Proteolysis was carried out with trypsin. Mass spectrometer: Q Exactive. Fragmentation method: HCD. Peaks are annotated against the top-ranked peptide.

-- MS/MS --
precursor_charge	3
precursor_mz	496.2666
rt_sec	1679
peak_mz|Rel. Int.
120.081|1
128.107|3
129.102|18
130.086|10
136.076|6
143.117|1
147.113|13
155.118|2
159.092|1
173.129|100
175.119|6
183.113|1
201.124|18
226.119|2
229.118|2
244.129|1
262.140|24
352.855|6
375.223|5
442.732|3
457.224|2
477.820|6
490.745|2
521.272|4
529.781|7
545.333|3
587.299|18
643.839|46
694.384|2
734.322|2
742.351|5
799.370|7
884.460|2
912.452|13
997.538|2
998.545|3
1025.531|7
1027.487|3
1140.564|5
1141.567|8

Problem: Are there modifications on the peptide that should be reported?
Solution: The answer is no.

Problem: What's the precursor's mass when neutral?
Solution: 1485.778 Da, which is the difference m/z − 1.00728 multiplied by 3.

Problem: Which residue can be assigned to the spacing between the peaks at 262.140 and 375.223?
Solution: Taking the difference yields 113.083, in agreement with leucine or isoleucine (L/I), residue mass 113.084.

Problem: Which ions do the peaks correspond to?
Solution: 173.129 is a2, 643.839 is y11++, 262.140 is y2, 201.124 is b2, 587.299 is y10++, 129.102 is y1-H2O, 147.113 is y1, 130.086 is y1-NH3, 529.781 is y9++, 375.223 is y3, 521.272 is y9-NH3++, 545.333 is y5, 229.118 is internal ID, 244.129 is y2-H2O, 183.113 is b2-H2O

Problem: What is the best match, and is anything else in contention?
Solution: TVIDQNRDGIIDK, firm, 99%

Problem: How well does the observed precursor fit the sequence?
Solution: That is an error of -0.5 ppm, since the calculated m/z is 496.2669.

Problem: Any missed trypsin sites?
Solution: 1 skipped, after R7.